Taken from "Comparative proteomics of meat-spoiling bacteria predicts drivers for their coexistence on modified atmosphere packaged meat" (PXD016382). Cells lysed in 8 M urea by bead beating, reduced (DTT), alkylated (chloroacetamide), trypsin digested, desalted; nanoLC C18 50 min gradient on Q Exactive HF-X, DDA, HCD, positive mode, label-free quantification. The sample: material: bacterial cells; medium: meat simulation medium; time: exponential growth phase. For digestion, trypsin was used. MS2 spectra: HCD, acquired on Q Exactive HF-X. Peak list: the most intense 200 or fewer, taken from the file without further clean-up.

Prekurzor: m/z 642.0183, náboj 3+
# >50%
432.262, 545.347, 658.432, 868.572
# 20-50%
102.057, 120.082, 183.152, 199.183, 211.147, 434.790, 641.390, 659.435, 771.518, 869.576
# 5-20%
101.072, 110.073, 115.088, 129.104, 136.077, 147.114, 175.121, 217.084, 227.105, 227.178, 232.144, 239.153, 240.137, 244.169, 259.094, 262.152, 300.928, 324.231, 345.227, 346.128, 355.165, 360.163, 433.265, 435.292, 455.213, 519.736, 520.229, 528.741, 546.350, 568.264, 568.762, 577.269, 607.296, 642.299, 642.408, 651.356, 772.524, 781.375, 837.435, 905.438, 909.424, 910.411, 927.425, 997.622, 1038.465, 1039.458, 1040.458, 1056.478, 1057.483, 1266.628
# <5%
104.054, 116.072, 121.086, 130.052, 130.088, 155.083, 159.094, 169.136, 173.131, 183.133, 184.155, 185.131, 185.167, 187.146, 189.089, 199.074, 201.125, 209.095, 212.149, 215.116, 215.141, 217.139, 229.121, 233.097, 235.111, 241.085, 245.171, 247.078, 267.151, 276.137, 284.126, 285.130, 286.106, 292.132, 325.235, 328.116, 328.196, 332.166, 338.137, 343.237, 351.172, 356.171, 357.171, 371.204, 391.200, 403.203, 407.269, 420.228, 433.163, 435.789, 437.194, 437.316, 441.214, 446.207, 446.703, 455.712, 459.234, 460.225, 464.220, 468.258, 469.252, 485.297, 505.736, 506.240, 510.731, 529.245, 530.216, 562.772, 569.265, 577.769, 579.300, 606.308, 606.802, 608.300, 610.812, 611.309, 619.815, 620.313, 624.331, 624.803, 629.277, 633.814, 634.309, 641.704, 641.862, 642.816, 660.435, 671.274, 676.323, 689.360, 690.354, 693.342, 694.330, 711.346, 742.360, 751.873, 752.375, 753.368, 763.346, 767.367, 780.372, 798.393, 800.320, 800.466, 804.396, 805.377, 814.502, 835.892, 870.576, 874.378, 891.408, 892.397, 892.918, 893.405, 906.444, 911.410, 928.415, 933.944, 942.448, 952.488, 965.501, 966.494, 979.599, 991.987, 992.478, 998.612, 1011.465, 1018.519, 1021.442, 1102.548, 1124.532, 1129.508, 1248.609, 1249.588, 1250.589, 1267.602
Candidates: {"QKYGFSSEEPIILSLGR": 0.99}
Calculated mass: 1923.0102 Da; Mass error: +11.9 ppm; Explained intensity: 71%; Cleavages seen: 11 of 16; Observed mass: 1923.033 Da
Peak identities: {"175.121": "y1", "232.144": "y2", "345.227": "y3", "432.262": "y4", "545.347": "y5", "658.432": "y6", "771.518": "y7", "868.572": "y8", "434.790": "y8(2+)", "997.622": "y9", "420.228": "b3", "798.393": "b7", "927.425": "b8", "464.220": "b8(2+)", "1056.478": "b9", "528.741": "b9(2+)", "577.269": "b10(2+)", "633.814": "b11(2+)", "690.354": "b12(2+)", "215.116": "y2-NH3", "979.599": "y9-H2O", "239.153": "b2-H2O", "240.137": "b2-NH3", "403.203": "b3-NH3", "460.225": "b4-NH3", "606.308": "b5-H2O", "607.296": "b5-NH3", "693.342": "b6-H2O", "694.330": "b6-NH3", "780.372": "b7-H2O", "909.424": "b8-H2O", "910.411": "b8-NH3", "455.213": "b8-H2O(2+)", "1038.465": "b9-H2O", "1039.458": "b9-NH3", "519.736": "b9-H2O(2+)", "520.229": "b9-NH3(2+)", "568.264": "b10-H2O(2+)", "1248.609": "b11-H2O", "1249.588": "b11-NH3", "624.803": "b11-H2O(2+)", "101.072": "a1", "173.131": "int. LS-CO", "183.152": "int. PI-CO", "189.089": "int. SE-CO", "199.074": "int. SE-H2O", "199.183": "int. II-CO", "201.125": "int. LS", "209.095": "int. EP-H2O", "211.147": "int. PI", "217.084": "int. SE", "227.105": "int. EP", "227.178": "int. II", "235.111": "int. FS", "241.085": "int. EE-H2O", "259.094": "int. EE", "292.132": "int. GFS", "324.231": "int. PII", "328.116": "int. SEE-H2O", "346.128": "int. SEE", "433.163": "int. SSEE", "437.316": "int. PIIL", "102.057": "E immonium", "120.082": "F immonium", "136.077": "Y immonium", "121.086": "F immonium M+1", "184.155": "int. PI-CO M+1", "212.149": "int. PI M+1", "325.235": "int. PII M+1", "433.265": "y4 M+1", "435.292": "y8(2+) M+1", "435.789": "y8(2+) M+2", "455.712": "b8-H2O(2+) M+1", "529.245": "b9(2+) M+1", "546.350": "y5 M+1", "568.762": "b10-H2O(2+) M+1", "569.265": "b10-H2O(2+) M+2", "577.769": "b10(2+) M+1", "608.300": "b5-NH3 M+1", "659.435": "y6 M+1", "660.435": "y6 M+2", "772.524": "y7 M+1", "869.576": "y8 M+1", "870.576": "y8 M+2", "911.410": "b8-NH3 M+1", "1040.458": "b9-NH3 M+1", "1057.483": "b9 M+1", "1250.589": "b11-NH3 M+1"}